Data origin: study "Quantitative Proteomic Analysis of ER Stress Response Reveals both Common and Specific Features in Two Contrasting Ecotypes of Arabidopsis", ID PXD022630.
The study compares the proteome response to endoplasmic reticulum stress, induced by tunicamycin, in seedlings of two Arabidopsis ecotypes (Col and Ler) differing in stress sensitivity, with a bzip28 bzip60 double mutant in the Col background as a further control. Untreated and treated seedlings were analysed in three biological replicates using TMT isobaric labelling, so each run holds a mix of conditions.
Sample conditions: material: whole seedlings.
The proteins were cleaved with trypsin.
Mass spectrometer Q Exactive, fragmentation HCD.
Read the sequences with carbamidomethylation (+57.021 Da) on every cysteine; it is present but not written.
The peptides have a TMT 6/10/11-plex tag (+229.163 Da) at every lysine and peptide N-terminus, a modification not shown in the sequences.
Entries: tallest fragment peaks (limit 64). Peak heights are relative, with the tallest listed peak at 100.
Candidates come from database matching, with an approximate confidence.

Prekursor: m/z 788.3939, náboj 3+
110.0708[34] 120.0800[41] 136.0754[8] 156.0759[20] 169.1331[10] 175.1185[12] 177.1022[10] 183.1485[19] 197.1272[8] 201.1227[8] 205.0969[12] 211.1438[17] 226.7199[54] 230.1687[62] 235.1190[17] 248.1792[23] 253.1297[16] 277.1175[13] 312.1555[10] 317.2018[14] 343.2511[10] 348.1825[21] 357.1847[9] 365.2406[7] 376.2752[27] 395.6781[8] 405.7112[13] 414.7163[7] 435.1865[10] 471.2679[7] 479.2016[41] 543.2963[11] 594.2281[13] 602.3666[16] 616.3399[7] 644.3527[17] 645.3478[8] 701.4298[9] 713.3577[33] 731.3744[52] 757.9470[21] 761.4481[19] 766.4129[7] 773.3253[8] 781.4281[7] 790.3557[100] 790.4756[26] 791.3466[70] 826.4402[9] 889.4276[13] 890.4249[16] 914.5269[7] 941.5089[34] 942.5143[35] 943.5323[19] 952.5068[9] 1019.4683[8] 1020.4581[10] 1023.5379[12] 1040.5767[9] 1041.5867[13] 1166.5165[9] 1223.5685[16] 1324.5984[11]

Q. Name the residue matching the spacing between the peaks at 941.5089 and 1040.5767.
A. Gap of 99.0678 observed, consistent with residue mass 99.0684 for valine (V).

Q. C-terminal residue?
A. The residue is arginine (R).

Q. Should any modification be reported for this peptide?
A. No, there is none to report.

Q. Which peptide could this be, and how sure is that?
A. SPETSPIVTGFEVPVDCSGR [firm, 99%]

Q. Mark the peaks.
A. 790.3557 y7 | 791.3466 y7 iso1 | 230.1687 whole tag | 731.3744 b5 | 479.2016 y4 | 120.0800 F immonium | 942.5143 b7 iso1 | 941.5089 b7 | 713.3577 b5-H2O | 943.5323 b7 iso2 | 317.2018 b1 | 594.2281 y5 | 175.1185 y1 | 543.2963 b3 | 435.1865 TGFE internal | 312.1555 PVD internal | 1040.5767 b8 | 773.3253 y7-NH3 | 395.6781 y7²⁺

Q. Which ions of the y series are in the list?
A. y1, y4, y5 and y7.

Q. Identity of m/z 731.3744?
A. m/z 731.3744 is identified as b5, representing the first 5 residues (SPETS), charge 1+.